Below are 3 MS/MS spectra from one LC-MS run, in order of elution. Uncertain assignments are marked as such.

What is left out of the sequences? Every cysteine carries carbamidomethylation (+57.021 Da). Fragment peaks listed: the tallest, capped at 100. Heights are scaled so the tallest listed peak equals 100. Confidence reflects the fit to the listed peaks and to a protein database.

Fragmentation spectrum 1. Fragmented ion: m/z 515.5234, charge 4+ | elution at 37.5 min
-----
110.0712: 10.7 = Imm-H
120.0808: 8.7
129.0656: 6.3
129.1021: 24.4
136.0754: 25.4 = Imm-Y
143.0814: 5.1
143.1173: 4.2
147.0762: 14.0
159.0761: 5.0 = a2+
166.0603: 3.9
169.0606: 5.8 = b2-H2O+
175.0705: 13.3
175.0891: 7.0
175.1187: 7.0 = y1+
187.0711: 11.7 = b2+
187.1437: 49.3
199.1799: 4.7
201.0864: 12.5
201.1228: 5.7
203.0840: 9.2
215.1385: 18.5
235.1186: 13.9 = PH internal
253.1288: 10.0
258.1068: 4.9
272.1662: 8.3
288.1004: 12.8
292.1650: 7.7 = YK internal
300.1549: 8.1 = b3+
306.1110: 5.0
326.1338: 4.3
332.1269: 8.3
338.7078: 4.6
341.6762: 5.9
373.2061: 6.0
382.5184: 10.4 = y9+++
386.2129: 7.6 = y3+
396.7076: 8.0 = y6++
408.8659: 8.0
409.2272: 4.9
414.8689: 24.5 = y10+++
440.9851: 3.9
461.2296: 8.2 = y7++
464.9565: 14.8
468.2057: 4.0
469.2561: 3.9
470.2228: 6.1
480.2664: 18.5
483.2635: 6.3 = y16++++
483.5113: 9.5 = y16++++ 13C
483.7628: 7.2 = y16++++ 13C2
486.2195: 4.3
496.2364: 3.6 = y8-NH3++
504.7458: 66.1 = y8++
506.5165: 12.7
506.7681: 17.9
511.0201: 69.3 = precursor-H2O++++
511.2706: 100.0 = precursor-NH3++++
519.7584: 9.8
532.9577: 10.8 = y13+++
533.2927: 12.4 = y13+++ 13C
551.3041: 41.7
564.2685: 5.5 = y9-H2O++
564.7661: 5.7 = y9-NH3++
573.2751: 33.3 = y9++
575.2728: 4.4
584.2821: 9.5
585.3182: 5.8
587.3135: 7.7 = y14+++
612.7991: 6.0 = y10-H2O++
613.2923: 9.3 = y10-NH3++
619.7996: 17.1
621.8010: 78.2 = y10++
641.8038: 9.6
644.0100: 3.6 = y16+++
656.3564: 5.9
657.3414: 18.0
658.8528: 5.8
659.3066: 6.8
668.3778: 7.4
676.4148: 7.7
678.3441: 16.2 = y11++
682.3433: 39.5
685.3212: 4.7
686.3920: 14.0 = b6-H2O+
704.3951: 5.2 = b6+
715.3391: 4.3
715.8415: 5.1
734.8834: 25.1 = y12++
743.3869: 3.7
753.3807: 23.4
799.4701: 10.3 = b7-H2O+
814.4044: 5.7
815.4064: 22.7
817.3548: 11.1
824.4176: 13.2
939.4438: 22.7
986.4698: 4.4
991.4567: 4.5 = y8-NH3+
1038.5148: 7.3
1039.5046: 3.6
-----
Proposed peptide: EGLYKLLPHSEYSRPNR
Estimated probability: 99%
Mass error: -0.1 ppm
Explained intensity: 50%
Protein: WD repeat-containing protein 20 (WDR20, Q8TBZ3)
Residues whose order the peaks leave open: Y12-R14, P15-N16

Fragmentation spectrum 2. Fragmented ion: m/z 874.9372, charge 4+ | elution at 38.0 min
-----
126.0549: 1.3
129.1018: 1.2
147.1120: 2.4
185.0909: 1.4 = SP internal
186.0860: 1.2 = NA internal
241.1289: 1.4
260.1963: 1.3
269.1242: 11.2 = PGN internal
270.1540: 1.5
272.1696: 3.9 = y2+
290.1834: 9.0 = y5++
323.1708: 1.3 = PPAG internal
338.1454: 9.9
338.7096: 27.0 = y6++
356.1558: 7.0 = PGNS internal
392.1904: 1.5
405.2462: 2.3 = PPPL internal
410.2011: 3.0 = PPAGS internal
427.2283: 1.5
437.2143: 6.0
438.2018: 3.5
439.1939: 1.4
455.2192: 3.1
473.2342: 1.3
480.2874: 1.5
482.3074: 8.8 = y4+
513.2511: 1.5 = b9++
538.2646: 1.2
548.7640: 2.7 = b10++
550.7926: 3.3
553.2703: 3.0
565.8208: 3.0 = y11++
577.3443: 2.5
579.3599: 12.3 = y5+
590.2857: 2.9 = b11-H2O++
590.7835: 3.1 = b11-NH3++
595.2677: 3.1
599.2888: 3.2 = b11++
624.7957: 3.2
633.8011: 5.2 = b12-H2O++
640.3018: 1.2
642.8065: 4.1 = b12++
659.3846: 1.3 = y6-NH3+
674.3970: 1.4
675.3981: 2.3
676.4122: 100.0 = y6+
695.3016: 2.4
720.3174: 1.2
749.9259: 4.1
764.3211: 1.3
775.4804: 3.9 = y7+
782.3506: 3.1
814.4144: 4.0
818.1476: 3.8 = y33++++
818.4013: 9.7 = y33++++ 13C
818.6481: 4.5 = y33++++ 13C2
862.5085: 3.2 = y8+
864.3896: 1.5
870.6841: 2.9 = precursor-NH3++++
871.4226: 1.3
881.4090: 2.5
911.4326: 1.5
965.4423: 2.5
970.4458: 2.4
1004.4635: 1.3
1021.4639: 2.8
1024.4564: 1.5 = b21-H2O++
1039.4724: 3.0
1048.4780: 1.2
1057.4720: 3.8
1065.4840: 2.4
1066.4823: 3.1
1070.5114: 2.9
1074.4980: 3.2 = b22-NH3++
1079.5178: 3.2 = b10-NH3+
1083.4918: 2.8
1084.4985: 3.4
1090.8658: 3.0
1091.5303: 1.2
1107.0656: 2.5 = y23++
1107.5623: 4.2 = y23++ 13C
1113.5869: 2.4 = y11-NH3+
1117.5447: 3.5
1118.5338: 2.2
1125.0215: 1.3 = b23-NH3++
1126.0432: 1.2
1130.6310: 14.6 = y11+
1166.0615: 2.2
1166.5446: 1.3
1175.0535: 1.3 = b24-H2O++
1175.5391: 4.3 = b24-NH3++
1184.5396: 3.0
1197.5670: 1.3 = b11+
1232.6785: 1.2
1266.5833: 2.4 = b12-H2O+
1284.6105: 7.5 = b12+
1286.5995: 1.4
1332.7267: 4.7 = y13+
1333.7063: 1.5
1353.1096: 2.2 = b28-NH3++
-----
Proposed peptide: ARTHTNVMNATSPPAGSNGNSVTTPGNSVPPPLPR
Estimated probability: 90%
Mass error: -2.3 ppm
Explained intensity: 69%
Protein: WD repeat-containing protein 20 (WDR20, Q8TBZ3)
Residues whose order the peaks leave open: A1-R2, T3-N9, P13-V22, P25-N27, P32-L33, P34-R35

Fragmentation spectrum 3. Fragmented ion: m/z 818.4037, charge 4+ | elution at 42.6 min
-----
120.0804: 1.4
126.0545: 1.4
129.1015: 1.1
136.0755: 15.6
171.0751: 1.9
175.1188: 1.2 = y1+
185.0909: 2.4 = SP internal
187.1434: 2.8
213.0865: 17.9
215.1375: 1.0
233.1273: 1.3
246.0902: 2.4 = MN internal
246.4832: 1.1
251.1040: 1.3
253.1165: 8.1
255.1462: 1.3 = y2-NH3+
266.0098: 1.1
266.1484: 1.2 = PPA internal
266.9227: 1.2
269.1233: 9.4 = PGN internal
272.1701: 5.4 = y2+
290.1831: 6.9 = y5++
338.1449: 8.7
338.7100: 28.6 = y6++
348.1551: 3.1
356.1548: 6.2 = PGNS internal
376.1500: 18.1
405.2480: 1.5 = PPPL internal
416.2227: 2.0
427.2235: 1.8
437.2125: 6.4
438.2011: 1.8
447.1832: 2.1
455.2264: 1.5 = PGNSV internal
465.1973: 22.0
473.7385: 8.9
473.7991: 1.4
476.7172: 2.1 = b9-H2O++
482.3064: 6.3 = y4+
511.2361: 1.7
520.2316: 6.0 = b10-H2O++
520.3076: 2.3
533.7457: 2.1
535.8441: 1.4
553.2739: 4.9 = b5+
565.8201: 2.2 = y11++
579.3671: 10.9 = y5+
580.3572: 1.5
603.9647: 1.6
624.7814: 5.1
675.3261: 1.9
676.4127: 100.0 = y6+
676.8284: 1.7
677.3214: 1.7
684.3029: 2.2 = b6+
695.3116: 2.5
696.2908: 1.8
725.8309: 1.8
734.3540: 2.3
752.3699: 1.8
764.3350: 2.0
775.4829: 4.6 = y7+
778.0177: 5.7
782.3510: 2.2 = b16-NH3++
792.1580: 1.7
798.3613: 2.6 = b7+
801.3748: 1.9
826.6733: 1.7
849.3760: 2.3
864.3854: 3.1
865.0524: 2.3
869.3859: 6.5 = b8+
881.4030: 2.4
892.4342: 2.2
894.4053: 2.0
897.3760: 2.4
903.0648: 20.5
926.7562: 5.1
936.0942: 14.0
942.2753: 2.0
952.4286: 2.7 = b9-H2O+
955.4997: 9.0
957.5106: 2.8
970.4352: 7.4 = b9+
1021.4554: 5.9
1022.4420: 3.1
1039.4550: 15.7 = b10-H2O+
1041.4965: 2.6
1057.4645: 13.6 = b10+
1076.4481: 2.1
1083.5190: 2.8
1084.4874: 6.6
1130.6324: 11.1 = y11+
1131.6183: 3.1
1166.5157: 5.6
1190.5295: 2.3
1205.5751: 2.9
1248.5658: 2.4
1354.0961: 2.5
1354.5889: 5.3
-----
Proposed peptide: THTNVMNATSPPAGSNGNSVTTPGNSVPPPLPR at M+1
Estimated probability: 75%
Alternatives: THTNVMNATSPPAGSN(deam)GNSVTTPGNSVPPPLPR, probability 10%; something unlisted, probability 15%
Protein: WD repeat-containing protein 20 (WDR20, Q8TBZ3)

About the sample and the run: This one is from Homo sapiens. Enzyme: trypsin. Precursors were fragmented using HCD.